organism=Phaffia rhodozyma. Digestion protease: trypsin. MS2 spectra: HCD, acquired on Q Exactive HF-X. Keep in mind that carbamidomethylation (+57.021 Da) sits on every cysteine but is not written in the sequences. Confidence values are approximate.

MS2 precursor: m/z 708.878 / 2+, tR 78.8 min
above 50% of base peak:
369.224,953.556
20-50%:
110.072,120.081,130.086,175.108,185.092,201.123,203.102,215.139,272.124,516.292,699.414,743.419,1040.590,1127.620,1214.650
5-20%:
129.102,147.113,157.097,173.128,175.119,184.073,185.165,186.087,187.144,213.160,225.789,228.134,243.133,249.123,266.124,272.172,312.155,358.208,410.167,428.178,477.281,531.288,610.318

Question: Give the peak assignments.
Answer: {"175.119": "y1", "272.172": "y2", "369.224": "y3", "516.292": "y4", "743.419": "y6", "953.556": "y8", "477.281": "y8(2+)", "1040.590": "y9", "1127.620": "y10", "1214.650": "y11", "203.102": "b2", "185.092": "b2-H2O", "272.124": "b3-H2O", "175.108": "a2", "228.134": "int. IN", "120.081": "F immonium"}

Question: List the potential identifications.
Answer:
1. TTSSSPINLFPPR: 99%

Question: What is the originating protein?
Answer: Tuberin-Rap/ran-GTPase-activating protein (A0A0F7SYF7), residues 576 to 588.